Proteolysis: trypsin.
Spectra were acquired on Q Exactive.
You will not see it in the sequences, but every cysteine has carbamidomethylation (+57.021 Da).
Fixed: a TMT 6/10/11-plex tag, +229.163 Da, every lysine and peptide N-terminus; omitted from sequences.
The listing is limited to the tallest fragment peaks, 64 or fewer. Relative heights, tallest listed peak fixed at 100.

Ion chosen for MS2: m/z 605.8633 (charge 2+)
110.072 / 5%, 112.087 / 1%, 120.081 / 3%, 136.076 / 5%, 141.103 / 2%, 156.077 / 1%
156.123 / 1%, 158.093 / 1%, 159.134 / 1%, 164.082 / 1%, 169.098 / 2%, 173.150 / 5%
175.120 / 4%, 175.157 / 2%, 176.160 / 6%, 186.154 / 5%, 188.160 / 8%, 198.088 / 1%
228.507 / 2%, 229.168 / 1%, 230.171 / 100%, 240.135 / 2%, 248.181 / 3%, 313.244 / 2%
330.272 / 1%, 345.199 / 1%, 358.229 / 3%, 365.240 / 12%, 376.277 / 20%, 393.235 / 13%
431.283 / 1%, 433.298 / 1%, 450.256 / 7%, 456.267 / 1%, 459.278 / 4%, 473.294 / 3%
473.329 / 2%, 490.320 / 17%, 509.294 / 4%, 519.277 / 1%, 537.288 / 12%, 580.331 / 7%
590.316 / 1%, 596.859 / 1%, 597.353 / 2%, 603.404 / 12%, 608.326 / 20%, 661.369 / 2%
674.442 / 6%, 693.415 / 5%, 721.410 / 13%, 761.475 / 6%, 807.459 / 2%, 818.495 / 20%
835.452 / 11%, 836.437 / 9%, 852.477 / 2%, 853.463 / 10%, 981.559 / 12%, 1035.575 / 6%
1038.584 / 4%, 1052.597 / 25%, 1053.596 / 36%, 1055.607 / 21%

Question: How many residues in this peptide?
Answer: 7 amino acid residues.

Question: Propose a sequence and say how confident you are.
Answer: YGSALNK
Reliability: near certain, 99%

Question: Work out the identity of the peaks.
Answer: y1+ +K 376.277, y2+ +N 490.320, y3+ +L 603.404, y4+ +A 674.442, y5+ +S 761.475, y6+ +G 818.495, b1+ +Y 393.235, b2+ +G 450.256, b3+ +S 537.288, b4+ +A 608.326, b5+ +L 721.410, b6+ +N 835.452, y2-NH3+ 473.294, b3-H2O+ 519.277, b4-H2O+ 590.316, a1+ 365.240, a3+ 509.294, a4+ 580.331, a5+ 693.415, a6+ 807.459, precursor-H2O++ 596.859, precursor-NH3++ 597.353, imm Y 136.076, intact tag 230.171

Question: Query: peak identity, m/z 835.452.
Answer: For m/z 835.452, the assignment is b6+: the first 6 residues (YGSALN), charge 1+.